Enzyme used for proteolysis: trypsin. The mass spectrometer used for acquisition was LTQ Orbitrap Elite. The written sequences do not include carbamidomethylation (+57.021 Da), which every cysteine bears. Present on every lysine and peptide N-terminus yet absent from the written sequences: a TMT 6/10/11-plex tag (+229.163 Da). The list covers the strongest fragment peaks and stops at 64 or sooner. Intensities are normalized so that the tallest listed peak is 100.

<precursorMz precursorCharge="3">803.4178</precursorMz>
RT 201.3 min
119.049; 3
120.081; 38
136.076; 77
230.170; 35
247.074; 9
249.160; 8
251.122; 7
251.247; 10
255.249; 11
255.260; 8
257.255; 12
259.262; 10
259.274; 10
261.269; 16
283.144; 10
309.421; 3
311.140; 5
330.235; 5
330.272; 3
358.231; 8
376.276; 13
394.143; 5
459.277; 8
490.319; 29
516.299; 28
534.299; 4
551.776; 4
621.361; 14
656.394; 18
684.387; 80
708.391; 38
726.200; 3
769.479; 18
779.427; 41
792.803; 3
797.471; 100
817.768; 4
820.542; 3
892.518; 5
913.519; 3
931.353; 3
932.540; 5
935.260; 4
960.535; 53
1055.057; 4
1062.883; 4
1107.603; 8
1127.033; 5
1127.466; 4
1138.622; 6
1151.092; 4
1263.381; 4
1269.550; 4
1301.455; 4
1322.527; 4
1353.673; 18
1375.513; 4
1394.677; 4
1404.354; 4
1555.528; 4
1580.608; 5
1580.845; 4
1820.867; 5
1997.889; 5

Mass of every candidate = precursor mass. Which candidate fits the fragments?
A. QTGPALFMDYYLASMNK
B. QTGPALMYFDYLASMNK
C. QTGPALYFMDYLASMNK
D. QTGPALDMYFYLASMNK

Answer: C
In terms of matched b and y ions, the counts are 12 for A, 12 for B, 14 for C and 12 for D.

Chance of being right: 0.99
Annotation: [(797.471, "b6+"), (684.387, "b5+"), (136.076, "immonium Y"), (960.535, "b7+"), (779.427, "y5+"), (708.391, "y4+"), (120.081, "immonium F"), (230.170, "whole tag"), (490.319, "y2+"), (516.299, "b3+"), (769.479, "a6+"), (1353.673, "b10+"), (656.394, "a5+"), (621.361, "y3+"), (376.276, "y1+"), (283.144, "YF-CO internal"), (247.074, "MD internal"), (459.277, "b2+"), (1107.603, "b8+"), (358.231, "b1+"), (394.143, "FMD internal"), (311.140, "YF internal"), (330.235, "a1+"), (932.540, "a7+"), (892.518, "y6+")]